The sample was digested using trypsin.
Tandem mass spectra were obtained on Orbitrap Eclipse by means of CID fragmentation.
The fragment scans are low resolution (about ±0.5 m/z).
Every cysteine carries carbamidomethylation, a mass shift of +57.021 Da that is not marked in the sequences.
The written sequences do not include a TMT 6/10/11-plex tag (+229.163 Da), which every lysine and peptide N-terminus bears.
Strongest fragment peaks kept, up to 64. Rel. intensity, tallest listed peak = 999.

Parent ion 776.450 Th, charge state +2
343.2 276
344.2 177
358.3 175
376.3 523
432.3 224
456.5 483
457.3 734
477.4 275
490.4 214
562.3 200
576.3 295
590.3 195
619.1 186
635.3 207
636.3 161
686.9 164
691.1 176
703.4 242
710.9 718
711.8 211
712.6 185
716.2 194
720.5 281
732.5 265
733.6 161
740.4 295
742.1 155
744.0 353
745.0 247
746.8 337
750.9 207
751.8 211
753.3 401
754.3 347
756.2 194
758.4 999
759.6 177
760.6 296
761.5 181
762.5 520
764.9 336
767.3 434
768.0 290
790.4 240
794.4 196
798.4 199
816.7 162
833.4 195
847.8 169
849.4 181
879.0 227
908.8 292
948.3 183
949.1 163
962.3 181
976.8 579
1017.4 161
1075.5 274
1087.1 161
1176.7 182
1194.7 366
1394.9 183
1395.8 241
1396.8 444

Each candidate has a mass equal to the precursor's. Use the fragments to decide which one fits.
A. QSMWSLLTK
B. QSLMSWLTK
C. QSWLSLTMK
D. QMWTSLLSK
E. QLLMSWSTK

A. Match counts for b and y ions: 14 for A, 9 for B, 5 for C, 6 for D and 7 for E.

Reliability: 99%
Labelled peaks:
y1: 376.3
y2: 477.4
y3: 590.3
y5: 790.4
y6: 976.8
y8: 1194.7
b3: 576.3
b4: 762.5
b5: 849.4
b7: 1075.5
b1 or y1-H2O: 358.3
b8 or y8-H2O: 1176.7
p-H2O^2: 767.3